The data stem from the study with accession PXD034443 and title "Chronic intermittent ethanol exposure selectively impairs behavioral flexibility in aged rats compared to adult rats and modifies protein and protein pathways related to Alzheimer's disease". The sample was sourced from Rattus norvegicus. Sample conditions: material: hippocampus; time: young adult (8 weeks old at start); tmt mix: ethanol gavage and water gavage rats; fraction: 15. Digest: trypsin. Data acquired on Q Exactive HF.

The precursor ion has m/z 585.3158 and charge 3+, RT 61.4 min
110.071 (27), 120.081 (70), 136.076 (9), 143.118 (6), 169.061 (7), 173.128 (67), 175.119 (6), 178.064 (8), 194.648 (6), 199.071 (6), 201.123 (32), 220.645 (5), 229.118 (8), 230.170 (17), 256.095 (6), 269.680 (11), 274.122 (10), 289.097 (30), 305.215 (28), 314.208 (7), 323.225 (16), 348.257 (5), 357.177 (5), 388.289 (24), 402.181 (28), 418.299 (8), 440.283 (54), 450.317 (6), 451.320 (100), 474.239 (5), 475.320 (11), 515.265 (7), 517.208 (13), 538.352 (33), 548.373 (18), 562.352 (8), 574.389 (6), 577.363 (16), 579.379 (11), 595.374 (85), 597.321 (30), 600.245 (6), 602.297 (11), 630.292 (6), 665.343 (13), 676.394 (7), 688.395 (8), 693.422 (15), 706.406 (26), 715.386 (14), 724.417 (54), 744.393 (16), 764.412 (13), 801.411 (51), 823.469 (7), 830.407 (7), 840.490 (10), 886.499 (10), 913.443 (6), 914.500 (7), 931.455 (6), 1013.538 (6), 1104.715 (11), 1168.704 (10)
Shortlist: {"SIIC(cam)QIDTVEGSK(tmtpro)": 0.99}
Modified residues: carbamidomethylation on C4 and a TMTpro tag on K13 | Elemental formula: C68[13C]7H129N17[15N]2O26S | Error: +0.2 ppm | Explained intensity: 52% | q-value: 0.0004 | Precursor neutral mass: 1752.926 Da | Stretches of unproven order: S1-I2
Assignments:
110.071 27 ?
120.081 70 ?
136.076 9 ?
143.118 6 ?
169.061 7 ?
173.128 67 a2
175.119 6 ?
178.064 8 ?
194.648 6 ?
199.071 6 ?
201.123 32 b2
220.645 5 ?
229.118 8 internal ID
230.170 17 ?
256.095 6 ?
269.680 11 y2^2
274.122 10 internal IC(cam)
289.097 30 internal C(cam)Q
305.215 28 tag ion
314.208 7 b3
323.225 16 ?
348.257 5 ?
357.177 5 internal QID
388.289 24 ?
402.181 28 internal IC(cam)Q
418.299 8 ?
440.283 54 ?
450.317 6 ?
451.320 100 y1
474.239 5 b4
475.320 11 ?
515.265 7 internal IIC(cam)Q
517.208 13 internal C(cam)QID
538.352 33 y2
548.373 18 ?
562.352 8 ?
574.389 6 ?
577.363 16 y3-18
579.379 11 ?
595.374 85 y3
597.321 30 ?
600.245 6 ?
602.297 11 b5
630.292 6 ?
665.343 13 ?
676.394 7 ?
688.395 8 ?
693.422 15 ?
706.406 26 y4-18
715.386 14 b6
724.417 54 y4
744.393 16 ?
764.412 13 ?
801.411 51 ?
823.469 7 ?
830.407 7 b7
840.490 10 ?
886.499 10 ?
913.443 6 b8-18
914.500 7 ?
931.455 6 b8
1013.538 6 ?
1104.715 11 ?
1168.704 10 ?